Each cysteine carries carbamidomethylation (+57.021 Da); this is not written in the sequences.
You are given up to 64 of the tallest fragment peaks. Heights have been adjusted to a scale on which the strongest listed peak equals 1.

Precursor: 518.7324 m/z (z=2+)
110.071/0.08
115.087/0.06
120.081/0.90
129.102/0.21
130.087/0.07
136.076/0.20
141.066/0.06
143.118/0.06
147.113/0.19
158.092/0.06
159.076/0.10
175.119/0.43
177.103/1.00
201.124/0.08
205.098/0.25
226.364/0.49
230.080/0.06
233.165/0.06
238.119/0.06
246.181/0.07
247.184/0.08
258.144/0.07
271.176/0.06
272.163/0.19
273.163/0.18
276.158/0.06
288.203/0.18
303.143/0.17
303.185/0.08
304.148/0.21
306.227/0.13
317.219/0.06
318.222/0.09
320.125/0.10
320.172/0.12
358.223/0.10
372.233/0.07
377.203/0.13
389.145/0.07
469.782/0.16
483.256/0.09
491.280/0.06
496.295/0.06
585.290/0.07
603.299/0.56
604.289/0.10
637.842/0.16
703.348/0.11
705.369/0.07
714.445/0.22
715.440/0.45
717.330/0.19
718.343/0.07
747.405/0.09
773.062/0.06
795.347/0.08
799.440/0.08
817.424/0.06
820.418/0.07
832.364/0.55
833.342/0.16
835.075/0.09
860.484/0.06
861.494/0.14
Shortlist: {"GFDNPETEK": 0.99}
Modified residues: none
Elemental formula: C44H65N11O18
Calculated monoisotopic mass: 1035.4509 Da
Bonds covered: 6 of 8
Source protein: Uncharacterized protein KIAA1671 (KIAA1671, Q9BY89)
Location: 675-683
Taxon: Homo sapiens
Residues whose order the peaks leave open: G1-F2, P5-E6
Marked peaks:
| m/z | ion |
|---|---|
| 177.103 | a2+ |
| 120.081 | imm. F |
| 603.299 | y5+ |
| 832.364 | y7+ |
| 205.098 | b2+ |
| 129.102 | y1-H2O+ |
| 147.113 | y1+ |
| 377.203 | y3+ |
| 320.125 | b3+ |
| 130.087 | y1-NH3+ |
| 258.144 | y2-H2O+ |
| 585.290 | y5-H2O+ |
| 276.158 | y2+ |

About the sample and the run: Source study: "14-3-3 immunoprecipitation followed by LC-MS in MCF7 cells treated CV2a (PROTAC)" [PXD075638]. Source organism: Homo sapiens. Digestion of the proteins employed trypsin. Instrument: Orbitrap Exploris 480 (fragmentation by HCD).